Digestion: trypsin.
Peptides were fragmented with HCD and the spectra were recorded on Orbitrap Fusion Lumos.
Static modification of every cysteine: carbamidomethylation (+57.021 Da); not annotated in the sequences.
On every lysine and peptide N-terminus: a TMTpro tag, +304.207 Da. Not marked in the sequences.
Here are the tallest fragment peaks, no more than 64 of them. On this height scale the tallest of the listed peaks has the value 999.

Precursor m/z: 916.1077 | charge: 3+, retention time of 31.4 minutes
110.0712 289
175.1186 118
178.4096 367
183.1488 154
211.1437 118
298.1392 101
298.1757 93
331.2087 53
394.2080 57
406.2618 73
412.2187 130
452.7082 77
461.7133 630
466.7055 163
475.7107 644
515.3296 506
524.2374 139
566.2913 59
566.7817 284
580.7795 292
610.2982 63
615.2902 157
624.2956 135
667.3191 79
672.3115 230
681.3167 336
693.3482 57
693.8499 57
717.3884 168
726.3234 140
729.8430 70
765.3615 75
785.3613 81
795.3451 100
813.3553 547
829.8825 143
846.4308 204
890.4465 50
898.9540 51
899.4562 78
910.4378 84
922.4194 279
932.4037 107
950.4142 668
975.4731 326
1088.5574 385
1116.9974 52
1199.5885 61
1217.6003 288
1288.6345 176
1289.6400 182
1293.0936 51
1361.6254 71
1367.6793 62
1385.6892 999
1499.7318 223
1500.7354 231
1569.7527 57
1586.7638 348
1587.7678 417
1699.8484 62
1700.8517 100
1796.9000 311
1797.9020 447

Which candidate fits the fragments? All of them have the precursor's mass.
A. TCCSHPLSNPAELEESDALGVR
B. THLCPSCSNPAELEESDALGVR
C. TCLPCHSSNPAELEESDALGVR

(A)
Matches among the b and y ions: 30 for A, 21 for B and 22 for C.

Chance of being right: 99%
Matched peaks: 175.1186 (y1); 331.2087 (y3); 515.3296 (y5); 717.3884 (y7); 846.4308 (y8); 975.4731 (y9); 1088.5574 (y10); 1217.6003 (y11); 1288.6345 (y12); 1385.6892 (y13); 693.3482 (y13++); 1499.7318 (y14); 1586.7638 (y15); 1699.8484 (y16); 1796.9000 (y17); 898.9540 (y17++); 406.2618 (b1); 566.2913 (b2); 726.3234 (b3); 813.3553 (b4); 950.4142 (b5); 475.7107 (b5++); 524.2374 (b6++); 580.7795 (b7++); 624.2956 (b8++); 1361.6254 (b9); 681.3167 (b9++); 729.8430 (b10++); 765.3615 (b11++); 829.8825 (b12++); 1199.5885 (y11-H2O); 1367.6793 (y13-H2O); 890.4465 (y17-NH3++); 795.3451 (b4-H2O); 932.4037 (b5-H2O); 466.7055 (b5-H2O++); 615.2902 (b8-H2O++); 672.3115 (b9-H2O++); 785.3613 (a4); 922.4194 (a5); 910.4378 (p-NH3+++); 183.1488 (int(PL-CO)); 211.1437 (int(PL)); 298.1392 (int(PAE)); 298.1757 (int(PLS)); 412.2187 (int(PLSN)); 110.0712 (Imm-H); 693.8499 (y13++ iso1); 899.4562 (y17++ iso1); 1289.6400 (y12 iso1); 1500.7354 (y14 iso1); 1587.7678 (y15 iso1); 1700.8517 (y16 iso1); 1797.9020 (y17 iso1)